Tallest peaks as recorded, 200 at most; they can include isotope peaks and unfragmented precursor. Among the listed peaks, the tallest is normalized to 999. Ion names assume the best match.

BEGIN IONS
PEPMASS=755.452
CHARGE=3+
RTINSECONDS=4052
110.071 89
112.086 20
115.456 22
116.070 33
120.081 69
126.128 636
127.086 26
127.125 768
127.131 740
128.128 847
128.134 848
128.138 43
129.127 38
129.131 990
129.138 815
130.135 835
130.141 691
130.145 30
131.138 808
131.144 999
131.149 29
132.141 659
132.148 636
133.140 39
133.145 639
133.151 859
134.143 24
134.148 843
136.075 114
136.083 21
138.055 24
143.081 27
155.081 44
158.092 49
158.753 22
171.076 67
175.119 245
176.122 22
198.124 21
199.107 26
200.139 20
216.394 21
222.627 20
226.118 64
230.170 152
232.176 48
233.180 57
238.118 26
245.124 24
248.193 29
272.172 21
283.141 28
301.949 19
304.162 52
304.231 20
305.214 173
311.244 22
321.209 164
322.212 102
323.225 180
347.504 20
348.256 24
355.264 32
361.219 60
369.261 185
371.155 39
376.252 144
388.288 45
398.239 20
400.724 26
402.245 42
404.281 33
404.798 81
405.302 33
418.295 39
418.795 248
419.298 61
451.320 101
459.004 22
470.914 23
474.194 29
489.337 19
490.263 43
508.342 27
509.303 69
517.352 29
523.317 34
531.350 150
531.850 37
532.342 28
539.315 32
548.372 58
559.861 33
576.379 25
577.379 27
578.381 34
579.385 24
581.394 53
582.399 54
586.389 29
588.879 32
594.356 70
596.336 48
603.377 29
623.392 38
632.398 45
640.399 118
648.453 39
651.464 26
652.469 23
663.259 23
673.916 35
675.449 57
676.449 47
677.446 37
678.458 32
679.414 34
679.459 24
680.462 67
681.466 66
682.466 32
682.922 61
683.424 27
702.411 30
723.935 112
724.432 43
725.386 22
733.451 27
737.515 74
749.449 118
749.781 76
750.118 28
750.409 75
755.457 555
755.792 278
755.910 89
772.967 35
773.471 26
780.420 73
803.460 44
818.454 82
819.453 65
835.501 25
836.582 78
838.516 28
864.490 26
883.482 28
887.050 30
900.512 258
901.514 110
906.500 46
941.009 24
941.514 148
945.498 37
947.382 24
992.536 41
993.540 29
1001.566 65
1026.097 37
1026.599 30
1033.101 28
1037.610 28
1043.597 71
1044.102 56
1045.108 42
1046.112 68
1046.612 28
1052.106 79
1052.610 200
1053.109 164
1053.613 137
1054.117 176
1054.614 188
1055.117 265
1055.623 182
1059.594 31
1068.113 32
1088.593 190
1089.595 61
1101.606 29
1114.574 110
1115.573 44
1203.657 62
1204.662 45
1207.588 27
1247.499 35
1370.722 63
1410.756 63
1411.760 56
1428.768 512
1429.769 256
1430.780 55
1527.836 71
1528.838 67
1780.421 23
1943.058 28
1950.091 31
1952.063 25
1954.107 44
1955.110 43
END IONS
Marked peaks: no assignments
Potential peptides: no confident match
Neutral mass: 2263.334 Da

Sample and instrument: The sample was taken from Homo sapiens. Proteins were subjected to digestion with trypsin. The fragmentation method was HCD, and the measurements were made on Orbitrap Exploris 480.